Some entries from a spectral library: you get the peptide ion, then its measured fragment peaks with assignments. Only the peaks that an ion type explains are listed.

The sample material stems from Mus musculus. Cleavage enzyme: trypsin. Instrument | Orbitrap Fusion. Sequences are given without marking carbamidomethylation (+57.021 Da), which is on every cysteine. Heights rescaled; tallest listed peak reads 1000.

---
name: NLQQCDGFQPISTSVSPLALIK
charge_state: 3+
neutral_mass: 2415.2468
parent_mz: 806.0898
ms2:
  120.081: 607  # immonium F
  147.113: 286  # y_1
  183.149: 872  # internal-PI-CO
  200.140: 174  # a_2
  211.144: 185  # internal-PI
  298.176: 361  # internal-PIS
  333.088: 173  # internal-CDG
  356.193: 178  # b_3
  395.267: 217  # internal-PLAL
  444.316: 230  # y_4
  654.453: 503  # y_6
  741.486: 677  # y_7
  799.304: 215  # b_7-NH3
  816.324: 274  # b_7
  840.550: 357  # y_8
  927.589: 299  # y_9
  1028.639: 413  # y_10
  1074.436: 313  # b_9-NH3
  1091.447: 306  # b_9
  1115.671: 1000  # y_11
  1325.798: 311  # y_13
Confidence: 99%

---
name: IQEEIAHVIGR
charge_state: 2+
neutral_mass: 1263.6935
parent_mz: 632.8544
ms2:
  175.119: 198  # y_1
  225.124: 142  # b_2-NH3
  232.140: 164  # y_2
  242.150: 422  # b_2
  345.225: 218  # y_3
  371.193: 159  # b_3
  387.150: 108  # internal-QEE
  444.294: 186  # y_4
  500.237: 115  # b_4
  567.306: 241  # y_10-H2O++
  567.803: 341  # y_10-NH3++
  581.352: 307  # y_5
  652.390: 459  # y_6
  765.471: 331  # y_7
  894.513: 321  # y_8
  1005.555: 91  # y_9-H2O
  1023.559: 827  # y_9
  1024.560: 1000  # y_9 isotope
  1134.589: 98  # y_10-NH3
Confidence: 99%

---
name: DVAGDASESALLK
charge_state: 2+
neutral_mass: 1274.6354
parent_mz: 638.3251
ms2:
  129.102: 21  # y_1-H2O
  147.113: 54  # y_1
  187.108: 1000  # a_2
  215.103: 463  # b_2
  244.093: 120  # internal-AGD
  260.197: 59  # y_2
  272.159: 20  # internal-SAL
  286.139: 68  # b_3
  315.130: 30  # internal-AGDA
  343.161: 21  # b_4
  373.281: 57  # y_3
  444.317: 40  # y_4
  531.351: 89  # y_5
  660.393: 70  # y_6
  747.425: 194  # y_7
  818.461: 158  # y_8
  933.489: 92  # y_9
  990.510: 240  # y_10
  991.513: 292  # y_10 isotope
  1061.547: 263  # y_11
Confidence: 99%

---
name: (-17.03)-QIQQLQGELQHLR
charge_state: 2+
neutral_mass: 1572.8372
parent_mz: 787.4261
ms2:
  175.118: 340  # y_1
  353.181: 689  # b_3
  425.262: 273  # y_3
  481.239: 550  # b_4
  482.251: 274  # y_8-NH3++
  602.828: 214  # y_10-NH3++
  852.468: 850  # y_7
  980.527: 1000  # y_8
  1093.609: 379  # y_9
Confidence: 99%